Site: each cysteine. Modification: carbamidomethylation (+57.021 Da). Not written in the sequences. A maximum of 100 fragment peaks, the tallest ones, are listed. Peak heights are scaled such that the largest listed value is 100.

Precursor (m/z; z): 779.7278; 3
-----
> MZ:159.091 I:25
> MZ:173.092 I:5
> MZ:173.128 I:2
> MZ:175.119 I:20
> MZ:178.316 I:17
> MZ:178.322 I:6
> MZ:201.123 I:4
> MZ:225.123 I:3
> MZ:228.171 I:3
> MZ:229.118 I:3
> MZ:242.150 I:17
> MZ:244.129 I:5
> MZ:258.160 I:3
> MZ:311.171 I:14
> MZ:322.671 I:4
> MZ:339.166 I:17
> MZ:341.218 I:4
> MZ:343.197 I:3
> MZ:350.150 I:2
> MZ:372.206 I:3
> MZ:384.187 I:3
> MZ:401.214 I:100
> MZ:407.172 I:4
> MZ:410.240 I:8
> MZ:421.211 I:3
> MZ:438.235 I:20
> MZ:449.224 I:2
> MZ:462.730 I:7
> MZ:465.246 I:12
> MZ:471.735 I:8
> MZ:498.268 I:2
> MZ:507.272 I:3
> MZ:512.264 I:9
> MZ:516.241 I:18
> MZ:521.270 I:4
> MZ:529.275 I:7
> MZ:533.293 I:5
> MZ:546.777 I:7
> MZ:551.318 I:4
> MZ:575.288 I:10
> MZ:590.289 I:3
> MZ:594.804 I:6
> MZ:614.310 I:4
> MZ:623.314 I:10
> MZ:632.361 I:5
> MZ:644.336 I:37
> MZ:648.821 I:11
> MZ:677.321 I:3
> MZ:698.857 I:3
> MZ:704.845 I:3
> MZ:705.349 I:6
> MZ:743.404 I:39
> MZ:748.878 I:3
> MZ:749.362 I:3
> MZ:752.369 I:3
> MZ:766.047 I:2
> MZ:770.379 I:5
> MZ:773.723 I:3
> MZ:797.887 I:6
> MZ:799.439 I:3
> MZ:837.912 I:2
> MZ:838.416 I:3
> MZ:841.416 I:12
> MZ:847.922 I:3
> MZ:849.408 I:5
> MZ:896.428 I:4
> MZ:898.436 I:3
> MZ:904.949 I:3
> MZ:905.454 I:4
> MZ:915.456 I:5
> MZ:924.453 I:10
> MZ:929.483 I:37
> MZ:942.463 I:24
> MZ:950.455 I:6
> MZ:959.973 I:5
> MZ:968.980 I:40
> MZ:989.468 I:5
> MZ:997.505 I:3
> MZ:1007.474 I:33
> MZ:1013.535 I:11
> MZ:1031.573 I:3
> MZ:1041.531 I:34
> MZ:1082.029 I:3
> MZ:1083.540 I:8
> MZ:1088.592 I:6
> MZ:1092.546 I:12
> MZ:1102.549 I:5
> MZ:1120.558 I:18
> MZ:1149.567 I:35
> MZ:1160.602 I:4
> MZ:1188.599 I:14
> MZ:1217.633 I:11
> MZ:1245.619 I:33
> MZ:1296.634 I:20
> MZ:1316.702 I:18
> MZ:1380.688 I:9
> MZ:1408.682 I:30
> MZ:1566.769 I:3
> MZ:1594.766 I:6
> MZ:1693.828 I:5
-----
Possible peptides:
1. TAAERPSGATVFGYWVKDPER: 0.99
Modifications: none
Molecular formula: C105H157N29O32
Theoretical neutral mass: 2336.1549 Da
Mass error: +2.8 ppm
Bond coverage: 15 of 20
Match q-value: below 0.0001
Ion assignments: 159.09: Imm-W, 173.09: b2, 173.13: TV-CO internal, 175.12: y1, 201.12: TV internal, 228.17: VK internal, 244.13: b3, 322.67: y5(2+), 343.20: VKD internal, 350.15: YW internal, 372.21: y6(2+), 384.19: y3-NH3, 401.21: y3, 407.17: GYW internal, 421.21: b9(2+), 462.73: b10-H2O(2+), 465.25: y7(2+), 471.74: b10(2+), 512.26: b11-H2O(2+), 516.24: y4, 521.27: b11(2+), 529.28: b5, 546.78: y8(2+), 575.29: y9(2+), 594.80: b12(2+), 614.31: b13-H2O(2+), 623.31: b13(2+), 644.34: y5, 648.82: y10(2+), 704.85: b14(2+), 743.40: y6, 748.88: y12(2+), 752.37: b8-H2O, 770.38: b8, 773.72: prec-H2O(3+), 797.89: b15(2+), 838.42: b16-H2O(2+), 841.42: b9, 904.95: y16(2+), 905.45: y16(2+) M+1, 924.45: b10-H2O, 929.48: y7, 942.46: b10, 959.97: b18-H2O(2+), 968.98: b18(2+), 1013.54: a11, 1041.53: b11, 1082.03: b20(2+), 1092.55: y8, 1149.57: y9, 1160.60: a12, 1188.60: b12, 1217.63: a13, 1245.62: b13, 1296.63: y10, 1380.69: a14, 1408.68: b14, 1566.77: a15, 1594.77: b15, 1693.83: b16

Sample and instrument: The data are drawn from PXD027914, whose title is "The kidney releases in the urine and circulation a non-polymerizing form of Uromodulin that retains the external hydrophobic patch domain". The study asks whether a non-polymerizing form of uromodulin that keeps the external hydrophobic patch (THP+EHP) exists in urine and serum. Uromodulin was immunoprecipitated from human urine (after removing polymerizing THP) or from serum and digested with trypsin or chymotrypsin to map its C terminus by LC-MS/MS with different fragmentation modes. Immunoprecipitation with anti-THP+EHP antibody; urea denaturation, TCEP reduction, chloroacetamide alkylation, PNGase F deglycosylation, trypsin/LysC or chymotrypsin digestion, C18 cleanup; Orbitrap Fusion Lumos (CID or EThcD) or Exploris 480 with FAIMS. Sample details: organism: Homo sapiens; method: Orbitrap Fusion Lumos, trypsin digest, EThcD. The digesting enzyme was trypsin. Ion dissociation was performed by HCD.